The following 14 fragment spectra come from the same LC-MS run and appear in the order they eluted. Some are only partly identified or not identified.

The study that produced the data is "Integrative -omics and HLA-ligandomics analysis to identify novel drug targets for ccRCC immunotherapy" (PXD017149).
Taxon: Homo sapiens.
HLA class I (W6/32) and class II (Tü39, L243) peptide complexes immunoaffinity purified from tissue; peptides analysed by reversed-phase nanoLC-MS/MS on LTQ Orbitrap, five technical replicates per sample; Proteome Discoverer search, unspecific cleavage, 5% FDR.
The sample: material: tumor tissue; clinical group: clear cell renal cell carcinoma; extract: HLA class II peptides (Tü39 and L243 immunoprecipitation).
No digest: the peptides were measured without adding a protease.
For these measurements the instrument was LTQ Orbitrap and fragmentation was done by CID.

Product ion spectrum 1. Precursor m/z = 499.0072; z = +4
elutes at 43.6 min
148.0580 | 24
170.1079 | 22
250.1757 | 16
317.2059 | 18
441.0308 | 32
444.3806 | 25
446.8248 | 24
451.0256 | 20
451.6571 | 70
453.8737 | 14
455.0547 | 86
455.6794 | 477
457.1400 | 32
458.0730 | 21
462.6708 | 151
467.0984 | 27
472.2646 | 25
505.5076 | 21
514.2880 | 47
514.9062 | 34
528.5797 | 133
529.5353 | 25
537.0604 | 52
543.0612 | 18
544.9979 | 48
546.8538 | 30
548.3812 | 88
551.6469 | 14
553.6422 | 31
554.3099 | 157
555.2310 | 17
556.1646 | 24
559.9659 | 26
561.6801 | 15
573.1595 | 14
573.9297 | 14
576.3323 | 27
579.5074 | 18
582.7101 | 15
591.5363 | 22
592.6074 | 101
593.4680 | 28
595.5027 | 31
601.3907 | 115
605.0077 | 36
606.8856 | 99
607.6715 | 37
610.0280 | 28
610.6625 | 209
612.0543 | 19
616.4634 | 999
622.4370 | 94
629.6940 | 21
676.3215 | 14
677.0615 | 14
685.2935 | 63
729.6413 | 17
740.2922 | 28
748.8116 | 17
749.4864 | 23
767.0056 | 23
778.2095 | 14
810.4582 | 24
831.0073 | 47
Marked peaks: none
Candidate: not identified

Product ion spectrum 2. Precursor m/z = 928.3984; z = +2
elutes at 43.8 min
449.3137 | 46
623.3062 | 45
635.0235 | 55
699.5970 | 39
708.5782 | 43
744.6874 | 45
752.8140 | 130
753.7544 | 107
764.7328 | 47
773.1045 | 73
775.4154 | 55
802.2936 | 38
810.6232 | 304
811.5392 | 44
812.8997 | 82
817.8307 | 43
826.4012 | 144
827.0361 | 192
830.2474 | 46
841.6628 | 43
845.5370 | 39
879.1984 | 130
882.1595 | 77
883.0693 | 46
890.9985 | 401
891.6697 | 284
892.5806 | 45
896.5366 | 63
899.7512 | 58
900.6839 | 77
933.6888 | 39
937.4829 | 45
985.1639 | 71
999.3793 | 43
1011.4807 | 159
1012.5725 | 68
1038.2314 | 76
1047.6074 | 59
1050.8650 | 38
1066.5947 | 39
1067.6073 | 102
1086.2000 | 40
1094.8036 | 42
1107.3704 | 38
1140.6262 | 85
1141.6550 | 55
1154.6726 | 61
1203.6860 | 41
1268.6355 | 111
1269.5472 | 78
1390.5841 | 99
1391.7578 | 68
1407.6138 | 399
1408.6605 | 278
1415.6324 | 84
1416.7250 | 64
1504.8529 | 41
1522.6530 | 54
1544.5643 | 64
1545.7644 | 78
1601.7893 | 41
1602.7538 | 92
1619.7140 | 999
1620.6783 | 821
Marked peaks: 752.81 b12²⁺ | 817.83 b13-NH3²⁺ | 826.40 b13²⁺ | 1011.48 b8 | 1390.58 b11 | 1407.61 y11 | 1522.65 y12 | 1619.71 y13
Candidate: VHPDYRQDESYNFEG, probability 0.90

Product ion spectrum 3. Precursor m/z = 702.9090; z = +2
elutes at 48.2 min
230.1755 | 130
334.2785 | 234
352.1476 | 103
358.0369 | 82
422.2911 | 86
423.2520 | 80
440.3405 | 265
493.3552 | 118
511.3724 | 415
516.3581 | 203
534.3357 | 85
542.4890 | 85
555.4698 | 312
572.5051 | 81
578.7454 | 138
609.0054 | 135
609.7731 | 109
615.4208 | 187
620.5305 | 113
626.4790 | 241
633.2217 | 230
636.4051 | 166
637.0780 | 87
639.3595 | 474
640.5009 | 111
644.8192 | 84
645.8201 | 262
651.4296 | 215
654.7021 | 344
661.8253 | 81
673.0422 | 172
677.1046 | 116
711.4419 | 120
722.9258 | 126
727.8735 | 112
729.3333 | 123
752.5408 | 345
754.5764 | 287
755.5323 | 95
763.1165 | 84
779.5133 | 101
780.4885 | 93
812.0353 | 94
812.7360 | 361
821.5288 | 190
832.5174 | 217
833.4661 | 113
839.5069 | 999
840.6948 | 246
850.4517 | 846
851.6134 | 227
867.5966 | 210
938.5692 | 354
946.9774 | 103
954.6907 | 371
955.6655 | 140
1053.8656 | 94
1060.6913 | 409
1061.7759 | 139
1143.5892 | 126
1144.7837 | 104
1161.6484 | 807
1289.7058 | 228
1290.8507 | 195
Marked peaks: 352.15 b3 | 833.47 b8-NH3 | 850.45 b8 | 867.60 y8 | 1143.59 b11-H2O | 1161.65 b11 | 1289.71 b12
Candidate: TSYVSLKAPLTKP, probability 0.50; else something unlisted, probability 0.50

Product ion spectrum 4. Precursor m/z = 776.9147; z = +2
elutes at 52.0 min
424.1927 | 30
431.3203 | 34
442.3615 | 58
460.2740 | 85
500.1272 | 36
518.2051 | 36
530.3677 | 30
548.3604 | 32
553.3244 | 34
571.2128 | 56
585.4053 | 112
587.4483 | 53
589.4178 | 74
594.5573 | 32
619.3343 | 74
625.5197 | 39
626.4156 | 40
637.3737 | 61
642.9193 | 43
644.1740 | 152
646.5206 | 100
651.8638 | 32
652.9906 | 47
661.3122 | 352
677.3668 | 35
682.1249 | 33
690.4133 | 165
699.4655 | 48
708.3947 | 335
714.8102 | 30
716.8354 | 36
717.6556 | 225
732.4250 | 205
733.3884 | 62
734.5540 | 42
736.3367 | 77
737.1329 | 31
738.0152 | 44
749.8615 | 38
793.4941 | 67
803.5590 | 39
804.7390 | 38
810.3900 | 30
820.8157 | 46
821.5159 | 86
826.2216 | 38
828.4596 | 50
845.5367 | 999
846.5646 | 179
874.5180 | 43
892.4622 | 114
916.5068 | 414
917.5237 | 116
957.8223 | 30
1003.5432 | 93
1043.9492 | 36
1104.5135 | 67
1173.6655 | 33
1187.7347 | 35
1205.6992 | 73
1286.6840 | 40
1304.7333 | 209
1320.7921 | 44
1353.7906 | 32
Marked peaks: 677.37 y13²⁺ | 708.39 b14-H2O²⁺ | 732.43 b7 | 828.46 b8-NH3 | 892.46 y9 | 916.51 b9 | 917.52 b9 isotope | 1003.54 b10 | 1205.70 b12 | 1286.68 b13-H2O | 1304.73 b13
Candidate: AQGKYIAIASTTVET, probability 0.80; else something unlisted, probability 0.20

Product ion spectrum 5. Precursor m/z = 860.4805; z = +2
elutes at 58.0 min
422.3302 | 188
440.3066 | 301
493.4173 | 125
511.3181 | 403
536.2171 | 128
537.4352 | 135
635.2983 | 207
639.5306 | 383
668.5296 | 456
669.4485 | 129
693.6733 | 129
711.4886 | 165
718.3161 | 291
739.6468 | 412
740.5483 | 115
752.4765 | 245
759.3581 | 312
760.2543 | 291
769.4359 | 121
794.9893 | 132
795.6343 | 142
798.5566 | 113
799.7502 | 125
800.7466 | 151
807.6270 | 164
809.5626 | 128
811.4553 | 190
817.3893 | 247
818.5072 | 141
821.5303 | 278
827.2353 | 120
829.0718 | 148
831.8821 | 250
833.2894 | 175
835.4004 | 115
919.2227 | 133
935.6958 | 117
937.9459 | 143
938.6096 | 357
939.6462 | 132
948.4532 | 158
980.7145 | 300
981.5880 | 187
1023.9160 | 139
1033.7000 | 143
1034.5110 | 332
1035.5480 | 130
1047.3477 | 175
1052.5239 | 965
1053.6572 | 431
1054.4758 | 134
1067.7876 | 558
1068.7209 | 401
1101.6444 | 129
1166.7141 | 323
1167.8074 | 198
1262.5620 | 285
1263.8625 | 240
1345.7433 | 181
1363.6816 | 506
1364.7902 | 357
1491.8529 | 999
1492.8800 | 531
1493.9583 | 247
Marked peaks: 536.22 b5-H2O | 835.40 b8-H2O | 1034.51 b10-H2O | 1052.52 b10 | 1166.71 y11 | 1345.74 b13-H2O | 1363.68 b13 | 1491.85 b14 | 1492.88 b14 isotope
Candidate: SDTSYVSLKAPLTKPL, probability 0.90

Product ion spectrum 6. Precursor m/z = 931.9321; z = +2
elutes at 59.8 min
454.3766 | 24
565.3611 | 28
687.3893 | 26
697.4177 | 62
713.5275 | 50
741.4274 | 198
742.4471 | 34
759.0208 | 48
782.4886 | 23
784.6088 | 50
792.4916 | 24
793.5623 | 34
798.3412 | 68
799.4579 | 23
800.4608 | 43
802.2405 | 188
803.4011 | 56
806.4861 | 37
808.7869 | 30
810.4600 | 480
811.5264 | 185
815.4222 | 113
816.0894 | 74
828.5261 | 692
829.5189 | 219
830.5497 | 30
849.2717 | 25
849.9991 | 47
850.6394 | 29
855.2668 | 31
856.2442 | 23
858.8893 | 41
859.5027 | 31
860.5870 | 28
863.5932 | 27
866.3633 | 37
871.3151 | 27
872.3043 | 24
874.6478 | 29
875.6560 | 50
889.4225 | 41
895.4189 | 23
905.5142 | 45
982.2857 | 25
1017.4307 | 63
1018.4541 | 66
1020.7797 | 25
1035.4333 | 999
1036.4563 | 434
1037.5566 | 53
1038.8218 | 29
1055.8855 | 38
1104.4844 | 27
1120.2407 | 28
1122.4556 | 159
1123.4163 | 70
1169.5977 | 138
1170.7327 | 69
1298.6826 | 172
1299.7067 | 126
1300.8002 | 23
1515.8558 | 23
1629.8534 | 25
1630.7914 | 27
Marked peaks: 741.43 b6 | 858.89 b15²⁺ | 866.36 y15-H2O²⁺ | 1017.43 y9-H2O | 1035.43 y9 | 1104.48 y10-H2O | 1122.46 y10 | 1169.60 b10 | 1298.68 b11 | 1299.71 b11 isotope
Candidate: LPSRTWSPPFESEDSQ, probability 0.80; else something unlisted, probability 0.20

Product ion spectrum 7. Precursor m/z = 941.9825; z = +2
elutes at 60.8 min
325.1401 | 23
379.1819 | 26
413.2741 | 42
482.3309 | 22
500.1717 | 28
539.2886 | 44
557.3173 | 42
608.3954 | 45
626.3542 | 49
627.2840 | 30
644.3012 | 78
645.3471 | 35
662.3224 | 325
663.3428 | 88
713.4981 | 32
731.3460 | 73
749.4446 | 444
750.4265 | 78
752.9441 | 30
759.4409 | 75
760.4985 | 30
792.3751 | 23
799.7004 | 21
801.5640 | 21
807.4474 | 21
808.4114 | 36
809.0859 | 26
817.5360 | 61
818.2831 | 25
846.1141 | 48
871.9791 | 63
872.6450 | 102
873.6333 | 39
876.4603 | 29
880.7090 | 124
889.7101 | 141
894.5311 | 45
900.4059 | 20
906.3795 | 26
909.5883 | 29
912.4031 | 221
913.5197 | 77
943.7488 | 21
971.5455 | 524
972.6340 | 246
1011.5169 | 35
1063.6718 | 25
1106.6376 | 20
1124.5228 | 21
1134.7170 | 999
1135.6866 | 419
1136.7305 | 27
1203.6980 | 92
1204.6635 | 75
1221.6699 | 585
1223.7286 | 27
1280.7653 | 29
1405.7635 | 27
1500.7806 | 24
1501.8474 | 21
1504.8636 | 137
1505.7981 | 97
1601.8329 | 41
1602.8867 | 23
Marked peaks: 644.30 y7-H2O | 662.32 y7 | 731.35 y8-H2O | 752.94 b14²⁺ | 759.44 b7 | 792.38 y15-H2O²⁺ | 808.41 b15-H2O²⁺ | 912.40 y9 | 971.55 b9 | 1011.52 y10 | 1124.52 y11 | 1203.70 b11-H2O | 1204.66 b11-NH3 | 1221.67 b11 | 1405.76 b13 | 1500.78 y14 | 1504.86 b14 | 1601.83 y15
Candidate: APITGYRIVYSPSVEGSS, probability 0.90

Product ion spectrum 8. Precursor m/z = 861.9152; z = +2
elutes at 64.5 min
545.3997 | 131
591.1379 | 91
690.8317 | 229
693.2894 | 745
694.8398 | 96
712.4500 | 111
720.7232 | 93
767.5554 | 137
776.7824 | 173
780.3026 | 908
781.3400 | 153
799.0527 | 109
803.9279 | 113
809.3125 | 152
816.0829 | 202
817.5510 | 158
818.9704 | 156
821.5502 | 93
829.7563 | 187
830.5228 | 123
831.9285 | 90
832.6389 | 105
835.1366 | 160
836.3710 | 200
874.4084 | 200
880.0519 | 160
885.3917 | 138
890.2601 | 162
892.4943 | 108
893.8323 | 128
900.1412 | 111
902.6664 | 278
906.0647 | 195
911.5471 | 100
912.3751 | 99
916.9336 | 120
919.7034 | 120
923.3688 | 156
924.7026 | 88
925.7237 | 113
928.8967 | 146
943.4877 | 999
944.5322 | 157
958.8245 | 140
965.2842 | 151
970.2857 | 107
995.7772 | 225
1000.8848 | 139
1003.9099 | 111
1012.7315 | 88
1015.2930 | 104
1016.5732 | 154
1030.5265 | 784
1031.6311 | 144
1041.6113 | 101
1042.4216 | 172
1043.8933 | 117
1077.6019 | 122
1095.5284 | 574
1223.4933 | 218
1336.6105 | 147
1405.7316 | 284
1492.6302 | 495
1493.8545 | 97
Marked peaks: 693.29 y6 | 694.84 b12-NH3²⁺ | 780.30 y7 | 943.49 b8 | 1030.53 b9 | 1223.49 y10 | 1336.61 y11 | 1405.73 b12
Candidate: TSVVIKWESPYDSPD, probability 0.40; else something unlisted, probability 0.60

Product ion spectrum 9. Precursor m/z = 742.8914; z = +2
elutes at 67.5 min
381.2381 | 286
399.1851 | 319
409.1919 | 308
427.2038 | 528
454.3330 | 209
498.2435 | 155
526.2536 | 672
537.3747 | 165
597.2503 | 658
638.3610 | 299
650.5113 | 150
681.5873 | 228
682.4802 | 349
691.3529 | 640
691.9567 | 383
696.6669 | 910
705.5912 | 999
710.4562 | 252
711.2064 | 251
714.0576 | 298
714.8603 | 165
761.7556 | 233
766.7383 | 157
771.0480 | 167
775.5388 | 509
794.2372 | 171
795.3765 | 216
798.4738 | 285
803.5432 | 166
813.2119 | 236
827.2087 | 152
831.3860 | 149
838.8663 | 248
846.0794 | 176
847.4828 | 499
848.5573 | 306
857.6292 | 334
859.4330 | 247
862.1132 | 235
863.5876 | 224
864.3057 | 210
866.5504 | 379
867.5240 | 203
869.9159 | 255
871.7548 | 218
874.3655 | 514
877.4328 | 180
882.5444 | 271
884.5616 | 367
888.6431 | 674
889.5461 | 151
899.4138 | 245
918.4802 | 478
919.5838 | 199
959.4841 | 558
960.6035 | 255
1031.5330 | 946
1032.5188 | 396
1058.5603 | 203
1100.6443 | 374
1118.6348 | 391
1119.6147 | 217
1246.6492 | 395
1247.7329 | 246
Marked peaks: 526.25 b5 | 638.36 y6 | 918.48 b9 | 1031.53 b10 | 1032.52 b10 isotope | 1058.56 y10 | 1246.65 b12
Candidate: [Gln->pyro-Glu]-QDTVVALHALSKYG, probability 0.55; else something unlisted, probability 0.45

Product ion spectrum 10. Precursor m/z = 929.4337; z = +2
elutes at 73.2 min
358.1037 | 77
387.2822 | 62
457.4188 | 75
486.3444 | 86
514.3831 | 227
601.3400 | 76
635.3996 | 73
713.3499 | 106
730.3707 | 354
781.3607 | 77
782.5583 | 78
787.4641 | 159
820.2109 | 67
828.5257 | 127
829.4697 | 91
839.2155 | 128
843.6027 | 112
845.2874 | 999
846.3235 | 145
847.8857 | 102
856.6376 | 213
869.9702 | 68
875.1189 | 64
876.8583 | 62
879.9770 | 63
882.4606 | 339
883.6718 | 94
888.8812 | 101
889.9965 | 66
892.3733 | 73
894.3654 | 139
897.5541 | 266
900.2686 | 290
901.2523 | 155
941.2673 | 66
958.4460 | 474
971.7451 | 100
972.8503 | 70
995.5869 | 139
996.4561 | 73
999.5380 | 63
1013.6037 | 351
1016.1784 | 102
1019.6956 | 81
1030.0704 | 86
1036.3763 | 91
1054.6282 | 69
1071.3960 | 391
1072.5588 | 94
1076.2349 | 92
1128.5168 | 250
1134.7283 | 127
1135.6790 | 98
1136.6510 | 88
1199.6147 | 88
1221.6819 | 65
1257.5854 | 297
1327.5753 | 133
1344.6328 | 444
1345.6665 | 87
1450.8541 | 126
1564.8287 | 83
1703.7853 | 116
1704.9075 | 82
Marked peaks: 713.35 y12-H2O²⁺ | 845.29 y7 | 847.89 b15-NH3²⁺ | 882.46 b8-H2O | 1199.61 b11 | 1257.59 y10 | 1327.58 y11-NH3 | 1344.63 y11 | 1703.79 y14
Candidate: GPPYVSWLIDANHNM[Oxidation]Q, probability 0.60; else something unlisted, probability 0.40

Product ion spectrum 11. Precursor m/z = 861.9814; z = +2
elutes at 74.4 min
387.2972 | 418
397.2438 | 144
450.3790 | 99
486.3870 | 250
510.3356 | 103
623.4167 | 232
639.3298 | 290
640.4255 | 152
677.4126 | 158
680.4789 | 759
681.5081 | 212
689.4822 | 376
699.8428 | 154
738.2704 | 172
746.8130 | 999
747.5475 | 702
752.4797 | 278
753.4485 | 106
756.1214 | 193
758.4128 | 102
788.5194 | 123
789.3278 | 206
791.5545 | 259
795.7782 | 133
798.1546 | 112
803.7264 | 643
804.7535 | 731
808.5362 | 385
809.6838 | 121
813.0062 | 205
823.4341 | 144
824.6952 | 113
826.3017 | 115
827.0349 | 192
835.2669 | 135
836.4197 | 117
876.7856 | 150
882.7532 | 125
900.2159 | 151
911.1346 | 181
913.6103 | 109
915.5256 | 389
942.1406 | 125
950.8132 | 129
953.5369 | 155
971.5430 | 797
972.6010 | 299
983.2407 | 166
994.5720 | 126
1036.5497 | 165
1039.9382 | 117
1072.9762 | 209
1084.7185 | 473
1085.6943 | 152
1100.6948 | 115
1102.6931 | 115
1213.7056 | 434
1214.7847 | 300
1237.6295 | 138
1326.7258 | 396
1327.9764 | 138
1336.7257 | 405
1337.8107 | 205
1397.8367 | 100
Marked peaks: 623.42 y5 | 639.33 b6 | 915.53 b8 | 971.54 y8 | 1213.71 y10 | 1237.63 b11 | 1326.73 y11 | 1336.73 b12 | 1397.84 y12
Candidate: DPLALELYQGHVRLV, probability 0.80; else something unlisted, probability 0.20

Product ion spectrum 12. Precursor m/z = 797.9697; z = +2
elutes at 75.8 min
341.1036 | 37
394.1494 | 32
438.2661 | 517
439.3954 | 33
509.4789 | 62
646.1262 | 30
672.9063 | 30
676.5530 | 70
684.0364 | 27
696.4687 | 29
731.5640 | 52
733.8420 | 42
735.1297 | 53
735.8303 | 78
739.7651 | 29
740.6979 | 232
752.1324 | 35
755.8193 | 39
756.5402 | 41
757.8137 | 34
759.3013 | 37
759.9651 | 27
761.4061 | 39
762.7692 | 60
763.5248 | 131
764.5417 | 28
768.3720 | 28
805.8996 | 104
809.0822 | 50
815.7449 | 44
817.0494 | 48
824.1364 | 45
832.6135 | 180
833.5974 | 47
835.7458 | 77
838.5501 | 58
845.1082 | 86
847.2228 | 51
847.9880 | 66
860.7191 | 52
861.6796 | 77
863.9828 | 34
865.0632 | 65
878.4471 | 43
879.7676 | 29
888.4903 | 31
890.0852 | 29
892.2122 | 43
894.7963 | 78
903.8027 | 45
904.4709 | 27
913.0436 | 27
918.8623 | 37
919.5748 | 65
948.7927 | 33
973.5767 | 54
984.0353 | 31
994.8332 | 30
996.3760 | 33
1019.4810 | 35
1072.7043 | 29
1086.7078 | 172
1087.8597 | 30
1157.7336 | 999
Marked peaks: 973.58 b10 | 1086.71 b11 | 1157.73 b12
Candidate: GIIHALASPLLAPPQP, probability 0.30; else something unlisted, probability 0.70

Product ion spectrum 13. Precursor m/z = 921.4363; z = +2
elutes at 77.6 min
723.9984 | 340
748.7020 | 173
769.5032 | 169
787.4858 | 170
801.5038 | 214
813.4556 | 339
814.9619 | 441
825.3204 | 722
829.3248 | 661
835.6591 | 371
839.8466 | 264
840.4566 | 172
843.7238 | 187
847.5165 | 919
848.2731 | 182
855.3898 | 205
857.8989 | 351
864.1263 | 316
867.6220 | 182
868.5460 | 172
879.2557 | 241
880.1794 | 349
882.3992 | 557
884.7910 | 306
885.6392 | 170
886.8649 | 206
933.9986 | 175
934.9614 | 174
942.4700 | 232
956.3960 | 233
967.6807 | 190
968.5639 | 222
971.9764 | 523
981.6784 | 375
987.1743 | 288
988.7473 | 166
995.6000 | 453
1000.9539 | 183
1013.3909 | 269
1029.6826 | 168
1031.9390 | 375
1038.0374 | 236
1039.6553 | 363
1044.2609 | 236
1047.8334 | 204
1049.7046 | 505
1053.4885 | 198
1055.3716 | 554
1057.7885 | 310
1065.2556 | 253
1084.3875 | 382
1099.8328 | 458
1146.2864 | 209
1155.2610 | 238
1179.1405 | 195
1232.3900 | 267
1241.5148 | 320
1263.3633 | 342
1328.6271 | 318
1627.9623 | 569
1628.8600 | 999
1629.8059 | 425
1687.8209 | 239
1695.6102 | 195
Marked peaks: 829.32 y7 | 1328.63 y11 | 1687.82 y14
Candidate: GPPYVSWLIDANHNMQ, probability 0.55; else LAGAEGFPPM[Oxidation]LDIPPDAD, probability 0.15; else something unlisted, probability 0.30
Another sequence also explains some of the peaks.

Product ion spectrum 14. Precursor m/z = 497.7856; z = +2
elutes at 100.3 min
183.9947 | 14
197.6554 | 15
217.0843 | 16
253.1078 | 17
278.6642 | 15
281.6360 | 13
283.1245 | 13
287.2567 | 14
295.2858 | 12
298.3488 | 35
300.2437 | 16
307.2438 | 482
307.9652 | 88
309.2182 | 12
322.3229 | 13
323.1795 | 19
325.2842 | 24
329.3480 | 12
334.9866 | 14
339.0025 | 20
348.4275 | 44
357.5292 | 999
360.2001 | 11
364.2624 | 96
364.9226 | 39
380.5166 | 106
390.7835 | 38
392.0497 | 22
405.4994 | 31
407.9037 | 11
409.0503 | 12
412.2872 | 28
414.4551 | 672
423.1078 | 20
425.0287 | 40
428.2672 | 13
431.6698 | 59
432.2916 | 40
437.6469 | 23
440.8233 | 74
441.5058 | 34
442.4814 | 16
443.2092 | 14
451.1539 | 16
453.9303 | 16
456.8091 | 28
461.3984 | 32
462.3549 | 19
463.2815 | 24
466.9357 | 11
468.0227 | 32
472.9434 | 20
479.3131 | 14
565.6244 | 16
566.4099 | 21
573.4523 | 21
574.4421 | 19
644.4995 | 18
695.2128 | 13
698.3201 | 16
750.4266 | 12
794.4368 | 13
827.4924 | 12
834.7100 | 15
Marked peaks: none
Candidate: no peptide assigned